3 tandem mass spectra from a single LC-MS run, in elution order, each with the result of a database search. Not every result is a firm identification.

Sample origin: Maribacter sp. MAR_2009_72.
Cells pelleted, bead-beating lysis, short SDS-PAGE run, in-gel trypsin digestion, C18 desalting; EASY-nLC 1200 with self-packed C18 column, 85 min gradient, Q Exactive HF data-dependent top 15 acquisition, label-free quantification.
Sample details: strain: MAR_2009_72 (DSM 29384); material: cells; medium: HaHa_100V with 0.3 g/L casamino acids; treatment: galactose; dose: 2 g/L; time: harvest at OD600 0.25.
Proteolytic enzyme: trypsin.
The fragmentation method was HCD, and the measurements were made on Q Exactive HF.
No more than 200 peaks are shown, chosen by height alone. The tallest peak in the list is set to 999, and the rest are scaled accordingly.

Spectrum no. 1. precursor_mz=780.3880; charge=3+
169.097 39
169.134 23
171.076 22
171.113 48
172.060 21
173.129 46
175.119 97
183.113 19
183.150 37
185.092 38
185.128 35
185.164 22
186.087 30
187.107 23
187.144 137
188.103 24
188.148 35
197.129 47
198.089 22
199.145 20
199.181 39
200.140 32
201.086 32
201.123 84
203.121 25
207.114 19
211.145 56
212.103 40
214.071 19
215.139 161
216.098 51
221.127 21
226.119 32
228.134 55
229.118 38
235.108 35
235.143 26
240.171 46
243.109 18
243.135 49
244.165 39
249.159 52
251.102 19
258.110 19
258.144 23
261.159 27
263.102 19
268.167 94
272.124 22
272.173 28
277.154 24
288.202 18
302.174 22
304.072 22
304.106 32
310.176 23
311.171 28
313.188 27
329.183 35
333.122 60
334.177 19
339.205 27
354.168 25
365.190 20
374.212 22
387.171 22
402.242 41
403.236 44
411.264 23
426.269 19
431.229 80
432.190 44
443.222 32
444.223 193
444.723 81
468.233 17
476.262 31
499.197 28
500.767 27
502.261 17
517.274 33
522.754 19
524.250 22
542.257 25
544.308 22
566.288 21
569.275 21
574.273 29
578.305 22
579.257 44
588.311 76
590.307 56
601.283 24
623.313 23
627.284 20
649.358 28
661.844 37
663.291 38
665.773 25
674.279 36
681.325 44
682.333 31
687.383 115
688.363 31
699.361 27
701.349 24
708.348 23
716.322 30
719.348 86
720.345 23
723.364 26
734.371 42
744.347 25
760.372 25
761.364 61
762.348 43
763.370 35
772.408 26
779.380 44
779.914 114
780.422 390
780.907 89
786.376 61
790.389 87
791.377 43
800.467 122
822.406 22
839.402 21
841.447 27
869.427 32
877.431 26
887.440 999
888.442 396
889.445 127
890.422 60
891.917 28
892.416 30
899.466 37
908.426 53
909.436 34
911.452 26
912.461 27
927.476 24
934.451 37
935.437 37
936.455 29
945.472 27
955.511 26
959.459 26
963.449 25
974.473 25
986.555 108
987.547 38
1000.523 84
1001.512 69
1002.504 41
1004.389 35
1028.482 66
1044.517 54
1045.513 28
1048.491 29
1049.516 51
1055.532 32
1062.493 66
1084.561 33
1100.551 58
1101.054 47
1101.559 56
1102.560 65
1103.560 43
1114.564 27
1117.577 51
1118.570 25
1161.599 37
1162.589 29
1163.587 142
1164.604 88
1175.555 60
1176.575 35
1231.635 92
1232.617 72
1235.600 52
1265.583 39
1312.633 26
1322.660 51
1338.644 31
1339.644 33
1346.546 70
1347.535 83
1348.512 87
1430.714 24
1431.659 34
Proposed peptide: ANM[Oxidation]VFTVEPGIYIPAENMGIR picked at isotope +1
Est. probability: 99%
Calculated monoisotopic mass: 2337.1497 Da
Marked peaks:
y1	175.119
y2	288.202
y4	476.262
y5	590.307
y6	719.348
y7	790.389
y8	887.440
y8^2	444.223
y9	1000.523
y9^2	500.767
y10	1163.587
b2	186.087
b3	333.122
b4	432.190
b5	579.257
b8	908.426
b10	1062.493
b12	1338.644
y8-18	869.427
y17-17^2	945.472
b7-18	761.364
b7-17	762.348
internal PGI	268.167
internal GIY	334.177
internal PGIY	431.229
y8^2 iso1	444.723
y6 iso1	720.345
y8 iso1	888.442
y8 iso2	889.445
b8 iso1	909.436
b12 iso1	1339.644

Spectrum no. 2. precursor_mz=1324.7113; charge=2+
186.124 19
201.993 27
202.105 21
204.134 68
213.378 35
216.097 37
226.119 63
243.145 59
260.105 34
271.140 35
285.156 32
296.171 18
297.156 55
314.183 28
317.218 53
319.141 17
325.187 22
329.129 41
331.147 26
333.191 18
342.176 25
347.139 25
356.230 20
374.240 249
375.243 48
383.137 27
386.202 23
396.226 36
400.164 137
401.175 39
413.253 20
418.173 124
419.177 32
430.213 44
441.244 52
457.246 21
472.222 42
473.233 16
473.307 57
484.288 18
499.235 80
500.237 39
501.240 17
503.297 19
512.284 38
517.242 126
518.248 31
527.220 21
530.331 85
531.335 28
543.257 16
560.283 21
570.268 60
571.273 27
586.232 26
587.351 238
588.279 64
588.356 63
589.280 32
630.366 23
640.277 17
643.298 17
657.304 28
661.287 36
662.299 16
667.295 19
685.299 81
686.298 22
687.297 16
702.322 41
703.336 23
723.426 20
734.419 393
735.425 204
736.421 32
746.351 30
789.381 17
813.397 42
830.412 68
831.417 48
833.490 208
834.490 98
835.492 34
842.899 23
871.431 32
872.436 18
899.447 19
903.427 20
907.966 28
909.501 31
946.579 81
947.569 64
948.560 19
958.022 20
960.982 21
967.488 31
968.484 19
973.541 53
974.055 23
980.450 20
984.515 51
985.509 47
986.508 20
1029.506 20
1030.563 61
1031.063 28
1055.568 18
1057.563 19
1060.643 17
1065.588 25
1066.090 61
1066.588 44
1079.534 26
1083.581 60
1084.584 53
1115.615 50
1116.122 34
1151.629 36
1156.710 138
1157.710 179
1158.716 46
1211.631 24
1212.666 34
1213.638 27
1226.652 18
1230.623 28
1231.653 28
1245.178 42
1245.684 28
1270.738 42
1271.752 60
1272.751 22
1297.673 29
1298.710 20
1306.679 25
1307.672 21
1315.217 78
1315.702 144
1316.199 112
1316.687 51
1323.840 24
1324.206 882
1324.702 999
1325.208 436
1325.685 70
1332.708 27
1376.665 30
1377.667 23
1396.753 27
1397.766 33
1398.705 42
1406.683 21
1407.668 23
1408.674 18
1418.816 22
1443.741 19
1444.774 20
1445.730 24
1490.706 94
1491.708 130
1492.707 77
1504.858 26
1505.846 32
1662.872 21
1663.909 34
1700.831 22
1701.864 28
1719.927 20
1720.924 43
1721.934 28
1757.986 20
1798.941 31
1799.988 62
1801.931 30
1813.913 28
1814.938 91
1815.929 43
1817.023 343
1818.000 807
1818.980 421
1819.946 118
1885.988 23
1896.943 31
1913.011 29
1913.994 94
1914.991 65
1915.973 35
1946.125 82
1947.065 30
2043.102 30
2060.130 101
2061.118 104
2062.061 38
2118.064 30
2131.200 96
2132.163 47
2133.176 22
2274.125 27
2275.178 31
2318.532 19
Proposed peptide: SAGMAVANKPGGTSFN[Deamidated]PLLVFGGVGLGK picked at isotope +1
Est. probability: 90%
Calculated monoisotopic mass: 2646.3840 Da
Marked peaks:
y2	204.134
y3	317.218
y4	374.240
y5	473.307
y6	530.331
y7	587.351
y8	734.419
y9	833.490
y10	946.579
y12	1156.710
y13	1271.752
y14	1418.816
y15	1505.846
y17	1663.909
y18	1720.924
y19	1818.000
y19^2	909.501
y20^2	973.541
y21	2060.130
y21^2	1030.563
y22^2	1066.090
y23^2	1115.615
y26^2	1245.178
b3	216.097
b4	347.139
b5	418.173
b6	517.242
b7	588.279
b8	702.322
b9	830.412
b15	1376.665
b16	1491.708
b16^2	746.351
b19	1814.938
b19^2	907.966
b20	1913.994
b22	2118.064
b24	2274.125
y2-18	186.124
y4-18	356.230
y19-18	1799.988
y21-17	2043.102
y22-17^2	1057.563
b4-18	329.129
b5-18	400.164
b6-18	499.235
b7-18	570.268
b8-17	685.299
b9-17	813.397
b18-17^2	842.899
b19-17^2	899.447
b20-17	1896.943
b23-17^2	1079.534
b26-18^2	1213.638
a7	560.283
a20	1885.988
precursor-18^2	1315.217
precursor-17^2	1315.702
precursor^2	1324.206
internal NK	243.145
internal AGM	260.105
internal GGVG	271.140
internal VAN	285.156
internal ANK	314.183
internal AGMA	331.147
internal VANK	413.253
y4 iso1	375.243
b5 iso1	419.177
b6-18 iso1	500.237
b6-18 iso2	501.240
b6 iso1	518.248
y6 iso1	531.335
b7-18 iso1	571.273
y7 iso1	588.356
b7 iso1	589.280
b8-17 iso1	686.298
b8-17 iso2	687.297
y8 iso1	735.425
b9 iso1	831.417
y9 iso1	834.490
y9 iso2	835.492
y21^2 iso1	1031.063
y22^2 iso1	1066.588
y23^2 iso1	1116.122
y12 iso1	1157.710
y12 iso2	1158.716
y26^2 iso1	1245.684
y13 iso1	1272.751
precursor-17^2 iso1	1316.199
precursor^2 iso1	1324.702
precursor^2 iso2	1325.208
b15 iso1	1377.667
b16 iso1	1492.707
y18 iso1	1721.934
b19 iso1	1815.929
b20 iso1	1914.991
y21 iso1	2061.118

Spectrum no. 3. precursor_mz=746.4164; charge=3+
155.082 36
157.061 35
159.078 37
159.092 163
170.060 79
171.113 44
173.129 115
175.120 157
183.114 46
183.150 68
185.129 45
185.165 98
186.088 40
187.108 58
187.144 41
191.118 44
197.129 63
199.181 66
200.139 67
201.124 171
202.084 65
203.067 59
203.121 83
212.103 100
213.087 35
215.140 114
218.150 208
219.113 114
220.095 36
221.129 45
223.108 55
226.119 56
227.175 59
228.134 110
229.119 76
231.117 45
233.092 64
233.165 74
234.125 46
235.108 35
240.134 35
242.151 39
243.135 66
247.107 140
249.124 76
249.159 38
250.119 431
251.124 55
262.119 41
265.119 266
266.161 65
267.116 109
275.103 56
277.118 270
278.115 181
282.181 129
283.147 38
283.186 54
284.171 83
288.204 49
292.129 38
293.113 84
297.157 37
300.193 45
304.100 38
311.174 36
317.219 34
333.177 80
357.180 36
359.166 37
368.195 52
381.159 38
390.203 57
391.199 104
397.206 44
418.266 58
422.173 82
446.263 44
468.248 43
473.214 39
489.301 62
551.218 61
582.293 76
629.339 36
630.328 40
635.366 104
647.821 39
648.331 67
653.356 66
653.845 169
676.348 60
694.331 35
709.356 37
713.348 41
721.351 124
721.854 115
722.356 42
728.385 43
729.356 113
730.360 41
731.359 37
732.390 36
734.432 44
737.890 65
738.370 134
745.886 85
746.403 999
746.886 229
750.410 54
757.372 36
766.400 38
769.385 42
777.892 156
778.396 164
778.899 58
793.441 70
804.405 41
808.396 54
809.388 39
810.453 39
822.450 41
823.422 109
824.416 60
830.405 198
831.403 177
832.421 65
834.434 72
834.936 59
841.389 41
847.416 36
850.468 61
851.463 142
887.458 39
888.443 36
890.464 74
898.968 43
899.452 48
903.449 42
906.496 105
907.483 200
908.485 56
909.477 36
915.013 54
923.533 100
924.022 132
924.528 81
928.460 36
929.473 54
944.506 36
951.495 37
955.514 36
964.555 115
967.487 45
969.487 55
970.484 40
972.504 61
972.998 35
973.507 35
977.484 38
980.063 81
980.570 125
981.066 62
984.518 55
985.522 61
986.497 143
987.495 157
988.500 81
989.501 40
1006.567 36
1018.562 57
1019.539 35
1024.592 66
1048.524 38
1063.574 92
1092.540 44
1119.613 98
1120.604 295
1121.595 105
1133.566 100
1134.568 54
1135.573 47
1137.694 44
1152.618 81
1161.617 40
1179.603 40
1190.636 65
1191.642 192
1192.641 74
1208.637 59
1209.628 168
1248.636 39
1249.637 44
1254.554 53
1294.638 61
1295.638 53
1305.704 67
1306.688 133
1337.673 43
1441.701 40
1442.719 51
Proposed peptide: NYLGSINHSLLTINWLLHK picked at isotope +1
Est. probability: 40%
Marked peaks:
y2	284.171
y6	810.453
y7	923.533
y8	1024.592
y9	1137.694
y17^2	980.063
b2	278.115
b3	391.199
b6	648.331
b8	899.452
y2-18	266.161
y6-17	793.441
y8-18	1006.567
y16-17^2	915.013
b6-18	630.328
a2	250.119
immonium W	159.092
a2 iso1	251.124
y17^2 iso1	980.570
y17^2 iso2	981.066